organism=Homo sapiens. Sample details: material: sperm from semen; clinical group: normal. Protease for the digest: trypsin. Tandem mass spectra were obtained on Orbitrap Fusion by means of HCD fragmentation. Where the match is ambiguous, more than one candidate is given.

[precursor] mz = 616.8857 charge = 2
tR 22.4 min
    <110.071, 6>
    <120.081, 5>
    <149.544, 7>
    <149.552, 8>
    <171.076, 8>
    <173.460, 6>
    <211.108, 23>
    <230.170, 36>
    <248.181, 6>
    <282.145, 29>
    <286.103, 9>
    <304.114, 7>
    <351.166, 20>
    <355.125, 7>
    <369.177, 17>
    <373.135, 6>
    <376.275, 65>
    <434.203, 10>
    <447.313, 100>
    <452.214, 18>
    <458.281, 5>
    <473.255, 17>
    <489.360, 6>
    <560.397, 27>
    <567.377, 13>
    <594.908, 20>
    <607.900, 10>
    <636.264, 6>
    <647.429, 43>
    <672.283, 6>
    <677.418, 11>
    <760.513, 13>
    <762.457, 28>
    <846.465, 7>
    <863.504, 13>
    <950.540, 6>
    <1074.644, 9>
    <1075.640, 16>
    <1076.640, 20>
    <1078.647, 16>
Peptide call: (+229.16)-DQLSIAK(+229.16)
P(correct): 0.40
Other possibilities: (+229.16)-AGDLASLK(+229.16) (0.40); something unlisted (0.20)
Precursor neutral mass: 1231.757 Da
Explained peaks for the first candidate: whole tag 230.170; y1 376.275; y2 447.313; b2 473.255; y3 560.397; y4 647.429; y5 760.513